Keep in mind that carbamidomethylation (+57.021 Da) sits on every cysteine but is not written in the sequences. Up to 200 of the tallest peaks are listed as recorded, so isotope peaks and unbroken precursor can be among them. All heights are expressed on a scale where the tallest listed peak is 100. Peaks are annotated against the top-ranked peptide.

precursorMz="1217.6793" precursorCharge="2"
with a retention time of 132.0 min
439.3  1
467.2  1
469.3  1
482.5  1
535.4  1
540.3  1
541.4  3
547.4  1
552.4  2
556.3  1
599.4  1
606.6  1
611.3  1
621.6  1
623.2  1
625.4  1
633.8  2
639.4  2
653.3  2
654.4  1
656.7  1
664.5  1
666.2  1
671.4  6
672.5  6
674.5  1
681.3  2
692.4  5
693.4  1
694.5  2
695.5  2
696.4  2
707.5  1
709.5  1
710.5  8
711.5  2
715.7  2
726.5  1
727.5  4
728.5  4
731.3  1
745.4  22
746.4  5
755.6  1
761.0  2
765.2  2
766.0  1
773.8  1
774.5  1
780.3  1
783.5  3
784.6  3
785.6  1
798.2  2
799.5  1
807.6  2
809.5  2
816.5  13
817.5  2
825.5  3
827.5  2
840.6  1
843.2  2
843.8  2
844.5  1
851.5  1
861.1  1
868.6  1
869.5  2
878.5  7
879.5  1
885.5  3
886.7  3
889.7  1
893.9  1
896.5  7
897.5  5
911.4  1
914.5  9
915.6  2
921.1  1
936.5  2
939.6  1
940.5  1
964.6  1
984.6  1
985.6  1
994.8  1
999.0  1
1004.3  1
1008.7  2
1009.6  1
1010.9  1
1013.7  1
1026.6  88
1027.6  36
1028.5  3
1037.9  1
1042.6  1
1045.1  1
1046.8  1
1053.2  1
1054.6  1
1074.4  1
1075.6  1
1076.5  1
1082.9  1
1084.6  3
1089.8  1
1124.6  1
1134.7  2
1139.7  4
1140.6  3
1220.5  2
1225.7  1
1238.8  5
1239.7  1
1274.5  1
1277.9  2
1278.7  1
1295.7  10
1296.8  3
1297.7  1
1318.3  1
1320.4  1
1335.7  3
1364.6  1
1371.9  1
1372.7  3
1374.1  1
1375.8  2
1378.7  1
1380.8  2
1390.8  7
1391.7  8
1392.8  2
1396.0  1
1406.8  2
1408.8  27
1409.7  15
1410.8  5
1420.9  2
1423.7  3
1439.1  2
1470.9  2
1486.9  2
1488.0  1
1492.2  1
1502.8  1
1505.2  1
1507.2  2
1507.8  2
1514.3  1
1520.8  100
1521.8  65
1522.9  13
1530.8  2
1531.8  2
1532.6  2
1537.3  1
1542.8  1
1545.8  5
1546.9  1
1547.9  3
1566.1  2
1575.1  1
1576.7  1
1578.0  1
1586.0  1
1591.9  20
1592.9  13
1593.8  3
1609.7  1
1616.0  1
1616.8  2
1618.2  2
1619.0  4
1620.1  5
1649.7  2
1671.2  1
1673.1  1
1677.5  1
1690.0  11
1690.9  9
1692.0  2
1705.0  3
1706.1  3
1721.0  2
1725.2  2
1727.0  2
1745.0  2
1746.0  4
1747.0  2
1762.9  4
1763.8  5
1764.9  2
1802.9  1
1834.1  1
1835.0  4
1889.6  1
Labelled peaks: 745.4 [y7+]; 816.5 [y8+]; 1026.6 [y10+]; 1423.7 [y14+]; 1520.8 [y15+]; 1591.9 [y16+]; 1705.0 [y17+]; 914.5 [b8+]; 1238.8 [b11+]; 1408.8 [b13+]; 1619.0 [b15+]; 1690.0 [b16+]; 825.5 [b7-H2O+]; 896.5 [b8-H2O+]; 1390.8 [b13-H2O+]; 1391.7 [b13-NH3+]; 1380.8 [a13+]; 1295.7 [y13+ or b12+]; 746.4 [y7+ M+1]; 817.5 [y8+ M+1]; 915.6 [b8+ M+1]; 1027.6 [y10+ M+1]; 1239.7 [b11+ M+1]; 1392.8 [b13-NH3+ M+1]; 1409.7 [b13+ M+1]; 1521.8 [y15+ M+1]; 1592.9 [y16+ M+1]; 1620.1 [b15+ M+1]; 1690.9 [b16+ M+1]; 1706.1 [y17+ M+1]
Sequences that fit: {"WSTILELAPQVGIPLAPTSQGQK": "90%"}
PTMs: none
Calculated mass: 2433.3268 Da
Precursor error: +7.1 ppm
Share of listed intensity explained: 61%
Precursor neutral mass: 2433.344 Da
Order not fixed by the main ion series: W1-E6, Q10-V11, G12-I13, P14-L15, P17-K23

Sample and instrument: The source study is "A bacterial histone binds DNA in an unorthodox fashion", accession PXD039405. The sample: organism: Bdellovibrio bacteriovorus; material: cells; extract: sucrose gradient top fraction (soluble cytosolic proteins); method: LTQ Orbitrap Velos, CID, 120 min stepped gradient. Proteolysis: trypsin. The technique used to fragment the peptides was CID. Fragments were measured at unit resolution, so match them within 0.5 m/z.